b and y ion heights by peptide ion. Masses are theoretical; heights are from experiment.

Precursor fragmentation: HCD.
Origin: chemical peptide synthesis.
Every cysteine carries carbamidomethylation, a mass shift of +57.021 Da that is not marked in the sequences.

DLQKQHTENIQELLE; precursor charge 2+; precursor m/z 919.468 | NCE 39
148.060	39	y1
229.118	64	b2
261.145	57	y2
357.177	32	b3
426.222	14	b7^2
485.272	5	b4
490.743	34	b8^2
547.765	100	b9^2
604.307	39	b10^2
613.330	36	b5
668.336	11	b11^2
677.336	5	y11^2
732.857	7	b12^2
750.389	30	b6
851.437	27	b7
980.480	18	b8
1094.522	23	b9
1207.607	18	b10

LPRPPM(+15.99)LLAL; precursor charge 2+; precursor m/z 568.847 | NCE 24
132.102	5	y1
203.139	21	y2
316.223	3	y3
354.697	7	b6^2
367.245	5	b3
411.239	38	b7^2
429.307	2	y4
467.781	65	b8^2
503.299	100	b9^2
512.305	8	y9^2
708.386	9	b6
770.448	5	y7
821.470	24	b7
926.549	2	y8
934.554	29	b8
1005.591	9	b9
1023.602	3	y9

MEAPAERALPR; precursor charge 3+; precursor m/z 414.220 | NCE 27
175.119	1	y1
261.090	14	b2
272.172	2	y2
306.701	3	y5^2
332.127	3	b3
406.741	2	y7^2
455.267	38	y8^2
490.785	100	y9^2
555.307	87	y10^2

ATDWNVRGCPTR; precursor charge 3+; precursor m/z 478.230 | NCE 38
173.092	11	b2
175.119	34	y1
276.167	1	y2
373.219	10	y3
373.690	4	y6^2
423.224	11	y7^2
480.246	29	y8^2
573.285	100	y9^2
590.271	21	y5
630.799	68	y10^2
681.323	26	y11^2
746.373	1	y6

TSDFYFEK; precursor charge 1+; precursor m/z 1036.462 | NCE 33
147.113	29	y1
189.087	9	b2
276.155	33	y2
304.114	100	b3
451.182	57	b4
586.287	59	y4
614.246	33	b5
733.356	34	y5
761.314	9	b6
848.383	10	y6
890.357	3	b7
935.415	5	y7